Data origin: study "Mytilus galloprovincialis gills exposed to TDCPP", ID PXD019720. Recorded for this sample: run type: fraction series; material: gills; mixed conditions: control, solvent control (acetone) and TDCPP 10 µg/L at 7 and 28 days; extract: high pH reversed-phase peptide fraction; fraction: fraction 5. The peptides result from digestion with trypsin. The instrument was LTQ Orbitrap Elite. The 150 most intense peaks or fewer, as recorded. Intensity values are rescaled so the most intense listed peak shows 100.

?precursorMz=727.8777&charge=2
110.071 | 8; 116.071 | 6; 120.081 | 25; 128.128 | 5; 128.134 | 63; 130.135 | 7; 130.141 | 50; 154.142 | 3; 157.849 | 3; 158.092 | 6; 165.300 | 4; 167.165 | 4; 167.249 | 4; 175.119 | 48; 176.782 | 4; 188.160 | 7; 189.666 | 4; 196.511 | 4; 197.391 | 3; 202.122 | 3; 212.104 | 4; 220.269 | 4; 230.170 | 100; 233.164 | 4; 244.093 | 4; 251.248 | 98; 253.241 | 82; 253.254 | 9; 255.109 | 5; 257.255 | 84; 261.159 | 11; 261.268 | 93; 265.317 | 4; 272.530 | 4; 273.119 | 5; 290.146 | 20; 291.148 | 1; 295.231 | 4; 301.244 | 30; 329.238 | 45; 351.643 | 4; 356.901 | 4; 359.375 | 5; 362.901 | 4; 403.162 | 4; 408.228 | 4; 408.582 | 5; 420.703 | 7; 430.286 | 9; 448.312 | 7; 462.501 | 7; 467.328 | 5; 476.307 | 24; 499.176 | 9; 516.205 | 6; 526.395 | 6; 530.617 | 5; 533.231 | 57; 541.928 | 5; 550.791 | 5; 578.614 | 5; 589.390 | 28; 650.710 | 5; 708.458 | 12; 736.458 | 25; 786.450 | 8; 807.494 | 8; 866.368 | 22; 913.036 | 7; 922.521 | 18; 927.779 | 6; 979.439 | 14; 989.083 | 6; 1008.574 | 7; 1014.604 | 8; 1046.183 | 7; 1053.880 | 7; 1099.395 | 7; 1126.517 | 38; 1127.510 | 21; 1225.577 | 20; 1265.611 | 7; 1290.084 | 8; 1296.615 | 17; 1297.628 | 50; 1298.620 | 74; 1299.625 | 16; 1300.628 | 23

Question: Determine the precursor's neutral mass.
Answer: 1453.741 Da, the result of (m/z minus 1.00728) times 2.

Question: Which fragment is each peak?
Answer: 175.12 y1 +R | 290.15 y2 +D | 533.23 y4 +NE | 866.37 y7 +FAD | 979.44 y8 +L | 1126.52 y9 +F | 329.24 b1 +[+229.1629]-V | 476.31 b2 +F | 589.39 b3 +L | 736.46 b4 +F | 807.49 b5 +A | 922.52 b6 +D | 158.09 y1-NH3 | 273.12 y2-NH3 | 516.21 y4-NH3 | 301.24 a1 | 448.31 a2 | 408.23 internal FLF | 120.08 imm F | 230.17 tag ion | 128.13 reporter | 128.13 reporter | 130.14 reporter | 130.14 reporter | 291.15 y2 iso1 | 1127.51 y9 iso1

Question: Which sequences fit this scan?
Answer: [+229.1629]-VFLFADNEDR
Match confidence: very strong

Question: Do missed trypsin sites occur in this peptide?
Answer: None were missed.

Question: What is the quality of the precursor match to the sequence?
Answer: The m/z should be 727.8775 in theory, so the error is +0.3 ppm.